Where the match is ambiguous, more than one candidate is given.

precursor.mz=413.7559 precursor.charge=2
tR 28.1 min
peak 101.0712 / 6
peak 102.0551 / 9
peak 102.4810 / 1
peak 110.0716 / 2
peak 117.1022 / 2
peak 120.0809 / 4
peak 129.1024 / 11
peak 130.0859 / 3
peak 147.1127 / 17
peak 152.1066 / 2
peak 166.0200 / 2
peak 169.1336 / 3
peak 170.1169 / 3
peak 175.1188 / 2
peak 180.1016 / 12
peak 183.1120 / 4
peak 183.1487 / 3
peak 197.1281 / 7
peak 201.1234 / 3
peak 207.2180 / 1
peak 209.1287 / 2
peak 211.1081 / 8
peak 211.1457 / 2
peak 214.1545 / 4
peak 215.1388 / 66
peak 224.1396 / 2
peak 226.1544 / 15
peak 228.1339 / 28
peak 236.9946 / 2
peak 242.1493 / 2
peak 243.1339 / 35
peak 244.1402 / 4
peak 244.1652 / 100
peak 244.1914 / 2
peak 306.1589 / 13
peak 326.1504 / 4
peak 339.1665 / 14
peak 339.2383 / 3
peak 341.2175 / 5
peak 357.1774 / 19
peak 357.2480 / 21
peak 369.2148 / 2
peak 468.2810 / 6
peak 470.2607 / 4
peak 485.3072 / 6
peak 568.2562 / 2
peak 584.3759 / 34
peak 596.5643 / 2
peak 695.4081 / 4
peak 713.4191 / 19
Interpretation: LEVQLPK
Estimated probability: 99%
Modifications: none | Explained intensity: 83% | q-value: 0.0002
Ion assignments:
- 101.07: immonium Q
- 102.06: immonium E
- 129.10: y1-H2O
- 130.09: y1-NH3
- 147.11: y1
- 183.15: int. LP-CO
- 211.15: int. LP
- 214.15: int. QL-CO
- 215.14: a2
- 226.15: y2-H2O
- 228.13: int. VQ
- 242.15: int. QL
- 243.13: b2
- 244.17: y2
- 339.17: int. EVQ-H2O
- 339.24: y3-H2O
- 341.22: int. VQL
- 357.18: int. EVQ
- 357.25: y3
- 468.28: y4-NH3
- 470.26: b4
- 485.31: y4
- 584.38: y5
- 695.41: y6-H2O
- 713.42: y6

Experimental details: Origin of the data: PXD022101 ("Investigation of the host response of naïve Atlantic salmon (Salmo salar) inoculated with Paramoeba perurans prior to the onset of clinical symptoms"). Sample: Salmo salar. Sample details: material: blood serum. enzyme=trypsin. Data were collected with HCD fragmentation on Q Exactive.